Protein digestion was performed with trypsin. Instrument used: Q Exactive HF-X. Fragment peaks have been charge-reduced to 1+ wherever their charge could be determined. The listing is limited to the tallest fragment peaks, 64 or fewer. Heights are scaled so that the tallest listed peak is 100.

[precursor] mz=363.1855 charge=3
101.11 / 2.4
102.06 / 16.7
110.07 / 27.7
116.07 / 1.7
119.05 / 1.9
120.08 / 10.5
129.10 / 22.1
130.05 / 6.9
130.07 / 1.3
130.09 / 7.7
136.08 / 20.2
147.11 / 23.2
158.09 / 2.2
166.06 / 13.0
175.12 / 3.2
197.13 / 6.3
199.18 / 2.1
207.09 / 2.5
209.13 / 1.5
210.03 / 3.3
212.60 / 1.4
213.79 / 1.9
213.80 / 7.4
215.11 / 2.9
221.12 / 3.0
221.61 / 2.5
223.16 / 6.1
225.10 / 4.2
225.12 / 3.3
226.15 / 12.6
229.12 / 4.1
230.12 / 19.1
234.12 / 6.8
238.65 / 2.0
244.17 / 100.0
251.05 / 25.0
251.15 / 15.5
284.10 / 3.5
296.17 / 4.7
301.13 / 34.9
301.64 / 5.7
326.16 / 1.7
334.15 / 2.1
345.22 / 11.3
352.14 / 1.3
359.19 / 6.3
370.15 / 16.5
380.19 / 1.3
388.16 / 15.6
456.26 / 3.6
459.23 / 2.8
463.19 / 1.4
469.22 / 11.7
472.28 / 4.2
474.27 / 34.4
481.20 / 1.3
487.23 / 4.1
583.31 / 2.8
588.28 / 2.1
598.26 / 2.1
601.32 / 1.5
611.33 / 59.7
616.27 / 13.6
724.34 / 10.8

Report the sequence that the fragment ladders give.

For the precursor at m/z 363.1855 in charge state 3+, the neutral mass is 1086.535 Da.

y ions in order from the C-terminus, measured from water plus a proton (19.018):
y1 147.11: +128.09 = K
y2 244.17: +97.06 = P
y3 359.19: +115.02 = D
y4 472.28: +113.09 = L/I
y5 601.32: +129.04 = E
Going from the last y ion to the whole peptide (MH+): 486.22 = a gap that this step does not resolve

b ions, from the N-terminus, starting at a proton (1.007):
b2 301.13: +300.12 = possibly H + Y, or N + W (order not shown)
b3 388.16: +87.03 = S
b4 487.23: +99.07 = V
b5 616.27: +129.04 = E

Together the steps give <gap 300.12>SVELDPK, with each open stretch written as its mass. Each L may be isoleucine.

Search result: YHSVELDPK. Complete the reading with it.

YH accounts for the 300.12 gap (calc. 300.122).
Whole peptide: calculated 1086.535 Da, measured 1086.535.

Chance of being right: 99%
Peak annotations: immonium K (101.11), immonium E (102.06), immonium H (110.07), y1-H2O (129.10), y1-NH3 (130.09), immonium Y (136.08), y1 (147.11), int HS-H2O (207.09), int HS (225.10), y2-H2O (226.15), int VE (229.12), y2 (244.17), b2 (301.13), y3 (359.19), b3-H2O (370.15), b3 (388.16), a4 (459.23), b4-H2O (469.22), y4 (472.28), b4 (487.23), y5-H2O (583.31), a5 (588.28), b5-H2O (598.26), y5 (601.32), b5 (616.27)